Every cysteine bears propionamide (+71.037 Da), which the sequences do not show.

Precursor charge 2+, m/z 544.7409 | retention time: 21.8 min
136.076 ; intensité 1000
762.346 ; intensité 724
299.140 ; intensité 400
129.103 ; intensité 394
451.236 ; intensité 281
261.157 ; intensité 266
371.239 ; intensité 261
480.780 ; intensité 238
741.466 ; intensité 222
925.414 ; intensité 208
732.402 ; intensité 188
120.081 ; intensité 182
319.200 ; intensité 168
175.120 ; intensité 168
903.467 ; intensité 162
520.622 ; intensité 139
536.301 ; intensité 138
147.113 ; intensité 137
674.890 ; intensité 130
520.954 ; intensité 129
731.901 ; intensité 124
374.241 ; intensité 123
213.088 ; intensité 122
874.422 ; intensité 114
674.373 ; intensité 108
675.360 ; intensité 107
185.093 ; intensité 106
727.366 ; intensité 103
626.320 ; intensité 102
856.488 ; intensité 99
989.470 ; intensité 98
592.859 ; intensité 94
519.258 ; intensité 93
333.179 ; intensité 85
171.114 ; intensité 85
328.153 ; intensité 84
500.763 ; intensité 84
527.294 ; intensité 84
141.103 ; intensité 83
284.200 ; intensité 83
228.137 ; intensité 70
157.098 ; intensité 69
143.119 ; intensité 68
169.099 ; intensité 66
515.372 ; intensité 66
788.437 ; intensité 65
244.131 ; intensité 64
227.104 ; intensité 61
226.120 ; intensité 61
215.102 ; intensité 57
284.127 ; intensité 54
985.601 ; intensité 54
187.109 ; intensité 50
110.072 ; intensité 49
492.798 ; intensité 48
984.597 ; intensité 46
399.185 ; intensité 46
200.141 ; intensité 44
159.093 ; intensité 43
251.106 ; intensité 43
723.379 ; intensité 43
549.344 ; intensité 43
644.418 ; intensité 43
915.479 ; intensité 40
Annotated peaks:
147.11: y1+
333.18: y3+
519.26: y4+
762.35: y7+
925.41: y8+
129.10: y1-H2O+
299.14: a2+
136.08: imm Y
159.09: imm W
Best candidate: YYGGEWGEK
Match confidence: 0.99
Mods: none
Chemical formula: C51H65N11O16
Calculated monoisotopic mass: 1087.4611 Da
Precursor error: +5.7 ppm
Cleavages seen: 5 of 8
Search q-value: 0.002
Protein match: Tetratricopeptide repeat-containing protein (SAMN02745219_01512, A0A1M6FQ53)
Precursor neutral mass: 1087.467 Da
Cleavage: one end was not made by the enzyme
Residues whose order the peaks leave open: G3-E5, G7-E8

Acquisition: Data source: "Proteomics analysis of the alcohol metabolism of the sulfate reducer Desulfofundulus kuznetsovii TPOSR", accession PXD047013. The biological material was derived from Desulfofundulus sp. TPOSR. Sample details: strain: TPOSR (DSM 110707); genome: GCF_011393055.1; material: cells; treatment: lactate (20 mM) as electron donor; time: mid-exponential phase. Digest: trypsin. Recorded with HCD fragmentation (instrument: Orbitrap Exploris 480).